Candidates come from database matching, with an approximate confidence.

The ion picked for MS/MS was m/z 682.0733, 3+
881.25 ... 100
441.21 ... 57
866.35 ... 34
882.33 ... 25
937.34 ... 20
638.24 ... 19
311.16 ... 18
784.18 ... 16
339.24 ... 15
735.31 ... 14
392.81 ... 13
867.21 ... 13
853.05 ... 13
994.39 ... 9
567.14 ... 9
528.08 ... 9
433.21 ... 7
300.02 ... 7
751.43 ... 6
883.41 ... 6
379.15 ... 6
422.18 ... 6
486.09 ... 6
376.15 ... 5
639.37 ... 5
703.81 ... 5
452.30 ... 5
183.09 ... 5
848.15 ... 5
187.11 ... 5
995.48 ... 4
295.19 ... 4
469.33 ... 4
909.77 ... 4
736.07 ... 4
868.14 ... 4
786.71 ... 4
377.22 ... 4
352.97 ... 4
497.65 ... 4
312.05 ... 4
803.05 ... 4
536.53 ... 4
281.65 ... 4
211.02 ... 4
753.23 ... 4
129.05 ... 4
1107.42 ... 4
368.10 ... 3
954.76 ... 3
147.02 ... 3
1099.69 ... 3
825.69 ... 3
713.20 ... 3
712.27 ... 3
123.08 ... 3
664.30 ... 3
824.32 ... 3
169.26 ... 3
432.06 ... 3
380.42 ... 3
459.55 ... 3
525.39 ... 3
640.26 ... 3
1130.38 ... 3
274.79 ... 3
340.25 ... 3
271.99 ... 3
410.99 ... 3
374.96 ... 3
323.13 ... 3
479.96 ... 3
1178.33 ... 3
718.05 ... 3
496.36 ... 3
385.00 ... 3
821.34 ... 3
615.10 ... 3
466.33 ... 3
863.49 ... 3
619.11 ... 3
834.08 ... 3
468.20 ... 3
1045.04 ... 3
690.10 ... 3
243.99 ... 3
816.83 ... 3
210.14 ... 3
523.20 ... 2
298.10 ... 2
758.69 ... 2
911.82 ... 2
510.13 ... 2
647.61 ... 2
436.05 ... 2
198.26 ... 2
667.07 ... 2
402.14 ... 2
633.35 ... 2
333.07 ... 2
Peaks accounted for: y1 147.02 | b4 496.36 | b7 866.35 | b7 isotope 867.21 | b15++ 881.25 | b8 937.34 | y8 994.39 | y8 isotope 995.48 | y9 1107.42
Suggested sequence: LRLLLQEALWPEGKLHK
Confidence in the match: 0.95
Mods: none
Mass error: -0.6 ppm
Intensity explained: 28%
Bonds covered: 6 of 16
Protein match: Cytoplasmic dynein 2 intermediate chain 1 (DYNC2I1, Q8WVS4)
Position in protein: 1050-1066
Protein's organism: Homo sapiens
Measured neutral mass: 2043.198 Da
Residues the ladder does not order: L1-L4, L5-E7, W10-L15

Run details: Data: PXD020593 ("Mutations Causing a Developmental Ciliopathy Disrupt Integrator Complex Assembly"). Species in the dataset: Drosophila melanogaster and Homo sapiens. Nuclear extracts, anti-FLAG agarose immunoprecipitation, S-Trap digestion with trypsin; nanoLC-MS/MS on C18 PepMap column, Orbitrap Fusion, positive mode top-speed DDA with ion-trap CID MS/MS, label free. Digestion enzyme: trypsin. Instrument used: Orbitrap Fusion. Fragment m/z values are accurate only to about 0.5.